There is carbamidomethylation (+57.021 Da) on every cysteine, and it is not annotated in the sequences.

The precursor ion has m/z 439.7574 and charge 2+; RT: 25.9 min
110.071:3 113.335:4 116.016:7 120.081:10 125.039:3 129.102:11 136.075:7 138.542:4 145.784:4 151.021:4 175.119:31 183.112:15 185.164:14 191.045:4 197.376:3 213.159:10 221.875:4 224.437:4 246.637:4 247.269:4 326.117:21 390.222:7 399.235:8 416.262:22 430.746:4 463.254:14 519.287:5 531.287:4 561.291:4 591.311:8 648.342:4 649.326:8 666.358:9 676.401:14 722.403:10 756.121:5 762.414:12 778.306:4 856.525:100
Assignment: VLLDQLR and a sodium ion in place of a proton (+21.982 Da), position not fixed by the fragments
Probability correct: 90%
Species: Homo sapiens
Precursor neutral mass: 877.500 Da
Fragment ions: 175.119: y1+ | 416.262: y3+ | 666.358: y5+ | 390.222: y6++ | 213.159: b2+ | 463.254: b4+ | 591.311: b5+ | 399.235: y3-NH3+ | 648.342: y5-H2O+ | 649.326: y5-NH3+ | 762.414: y6-NH3+ | 185.164: a2+ | 430.746: precursor-H2O++

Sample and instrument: The sample was sourced from Homo sapiens. Recorded for this sample: strain: TC-71; material: extracellular vesicles from cell culture medium; health: Ewing sarcoma; medium: IMDM with 10% vesicle-depleted fetal bovine serum; time: 24 h conditioning; extract: RIPA lysate, tryptic digest. Proteins were proteolysed with trypsin. The mass spectrometer was Q Exactive.